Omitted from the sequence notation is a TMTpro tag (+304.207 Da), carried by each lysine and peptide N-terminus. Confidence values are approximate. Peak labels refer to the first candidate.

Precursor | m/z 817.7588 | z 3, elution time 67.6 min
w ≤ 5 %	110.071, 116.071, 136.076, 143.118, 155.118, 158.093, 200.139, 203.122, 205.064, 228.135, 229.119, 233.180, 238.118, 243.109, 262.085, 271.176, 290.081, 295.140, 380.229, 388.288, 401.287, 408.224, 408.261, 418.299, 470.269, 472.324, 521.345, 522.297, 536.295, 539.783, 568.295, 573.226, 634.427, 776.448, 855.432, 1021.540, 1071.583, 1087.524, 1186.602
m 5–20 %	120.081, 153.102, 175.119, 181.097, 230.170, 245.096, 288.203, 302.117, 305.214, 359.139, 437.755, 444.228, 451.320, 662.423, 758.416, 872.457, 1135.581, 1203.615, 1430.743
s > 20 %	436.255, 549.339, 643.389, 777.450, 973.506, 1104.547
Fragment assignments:
y1: 175.12
y2: 288.20
y3: 401.29
y4: 472.32
y6: 643.39
y7: 758.42
y8: 872.46
y9: 973.51
y10: 1104.55
y11: 1203.62
y14: 1430.74
b1: 436.26
b2: 549.34
b3: 662.42
b4: 777.45
b6: 1021.54
b8: 1135.58
y1-NH3: 158.09
y2-NH3: 271.18
y8-NH3: 855.43
y10-NH3: 1087.52
b8-CH4SO: 1071.58
a1: 408.26
a2: 521.35
a3: 634.43
int. M(ox)G: 205.06
int. GGI: 228.14
int. LD: 229.12
int. GNA: 243.11
int. PM(ox): 245.10
int. M(ox)GG: 262.09
int. PM(ox)G: 302.12
int. PM(ox)GG: 359.14
intact tag: 305.21
Candidates, best first: {"MLLDPM(ox)GGIVMTNDGNAILR": "99%"}
PTMs: oxidation on M6 | Mass error: -4.5 ppm | Explained intensity: 79% | Cleavages seen: 16 of 19 | Source protein: T-complex protein 1 subunit gamma (CCT3, P49368) | Species: Homo sapiens | Precursor neutral mass: 2450.255 Da | Residues whose order the peaks leave open: P5-M6, G15-N16

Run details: Origin (species): Homo sapiens. Sample details: strain: LNCaP; material: nuclear lysate. Protease: trypsin. Tandem mass spectra were obtained on Orbitrap Exploris 480 by means of HCD fragmentation.